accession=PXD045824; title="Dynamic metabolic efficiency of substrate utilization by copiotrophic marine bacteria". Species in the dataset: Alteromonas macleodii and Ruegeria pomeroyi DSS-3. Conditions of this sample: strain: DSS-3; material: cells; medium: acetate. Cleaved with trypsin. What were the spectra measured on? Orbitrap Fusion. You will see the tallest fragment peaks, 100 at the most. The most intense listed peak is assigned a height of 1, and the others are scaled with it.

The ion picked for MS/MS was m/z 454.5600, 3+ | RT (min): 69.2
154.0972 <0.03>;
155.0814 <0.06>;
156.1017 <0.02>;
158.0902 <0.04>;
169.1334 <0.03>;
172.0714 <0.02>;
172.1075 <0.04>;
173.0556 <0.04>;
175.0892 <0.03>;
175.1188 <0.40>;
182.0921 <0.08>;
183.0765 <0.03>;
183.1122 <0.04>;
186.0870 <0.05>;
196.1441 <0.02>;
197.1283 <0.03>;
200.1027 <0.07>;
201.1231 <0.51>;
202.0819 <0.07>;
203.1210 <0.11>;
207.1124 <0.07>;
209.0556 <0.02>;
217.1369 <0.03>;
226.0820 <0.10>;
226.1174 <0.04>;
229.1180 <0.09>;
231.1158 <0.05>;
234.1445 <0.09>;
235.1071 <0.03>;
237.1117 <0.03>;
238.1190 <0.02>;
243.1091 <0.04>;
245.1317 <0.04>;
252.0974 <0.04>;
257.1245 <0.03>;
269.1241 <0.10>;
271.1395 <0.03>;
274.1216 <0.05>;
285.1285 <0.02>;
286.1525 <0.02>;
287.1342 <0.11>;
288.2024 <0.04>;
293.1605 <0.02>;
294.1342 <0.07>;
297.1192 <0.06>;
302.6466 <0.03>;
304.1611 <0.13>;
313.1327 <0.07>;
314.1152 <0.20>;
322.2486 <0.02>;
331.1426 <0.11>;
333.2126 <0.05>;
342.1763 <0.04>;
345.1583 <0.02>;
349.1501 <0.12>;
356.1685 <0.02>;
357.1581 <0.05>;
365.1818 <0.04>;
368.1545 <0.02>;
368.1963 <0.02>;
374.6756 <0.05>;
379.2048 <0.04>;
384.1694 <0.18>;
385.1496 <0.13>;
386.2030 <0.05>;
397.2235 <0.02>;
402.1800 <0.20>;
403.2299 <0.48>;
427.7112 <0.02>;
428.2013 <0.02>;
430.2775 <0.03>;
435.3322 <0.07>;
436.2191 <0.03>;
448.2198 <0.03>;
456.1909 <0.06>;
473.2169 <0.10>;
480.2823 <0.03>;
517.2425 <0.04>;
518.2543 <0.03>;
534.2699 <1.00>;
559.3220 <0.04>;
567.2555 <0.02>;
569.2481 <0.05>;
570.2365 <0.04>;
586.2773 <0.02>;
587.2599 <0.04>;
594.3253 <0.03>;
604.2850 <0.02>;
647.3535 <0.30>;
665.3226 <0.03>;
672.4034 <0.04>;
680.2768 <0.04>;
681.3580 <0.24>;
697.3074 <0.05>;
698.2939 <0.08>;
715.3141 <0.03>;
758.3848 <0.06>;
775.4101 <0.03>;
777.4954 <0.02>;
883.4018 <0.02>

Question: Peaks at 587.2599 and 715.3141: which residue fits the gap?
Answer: Taking the difference yields 128.0542, in agreement with glutamine (Q), residue mass 128.0586.

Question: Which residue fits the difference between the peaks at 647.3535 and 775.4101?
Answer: The two peaks differ by 128.0566; this matches glutamine (Q), residue mass 128.0586.

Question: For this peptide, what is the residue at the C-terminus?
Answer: Arginine (R).

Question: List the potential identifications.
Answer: QAMAANQLMVER, 0.99

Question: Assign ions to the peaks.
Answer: y(4) = 534.2699, internal VE-CO = 201.1231, y(3) = 403.2299, y(1) = 175.1188, y(5) = 647.3535, b(3)-NH3 = 314.1152, b(4) = 402.1800, b(4)-H2O = 384.1694, b(4)-NH3 = 385.1496, y(2) = 304.1611, b(3) = 331.1426, y(2)-NH3 = 287.1342, internal MV-CO = 203.1210, b(5) = 473.2169, internal VE = 229.1180, b(7)-NH3 = 698.2939, b(2)-H2O = 182.0921, b(3)-H2O = 313.1327, b(2) = 200.1027, y(6)-NH3 = 758.3848, b(5)-NH3 = 456.1909, internal AN = 186.0870, internal MV = 231.1158, b(6)-H2O = 569.2481, y(3)-NH3 = 386.2030, b(7)-H2O = 697.3074, internal AMA = 274.1216, internal NQ = 243.1091, b(6)-NH3 = 570.2365, b(6) = 587.2599, y(4)-NH3 = 517.2425, y(1)-NH3 = 158.0902, y(6)-H2O++ = 379.2048, internal LM = 245.1317, a(2) = 172.1075, internal LM-CO = 217.1369, y(6) = 775.4101, b(2)-NH3 = 183.0765, internal AAN = 257.1245, b(7) = 715.3141, internal AMAA = 345.1583, y(2)-H2O = 286.1525

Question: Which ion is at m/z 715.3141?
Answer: The peak at m/z 715.3141 comes from b(7), that is, the first 7 residues (QAMAANQ), charge 1+.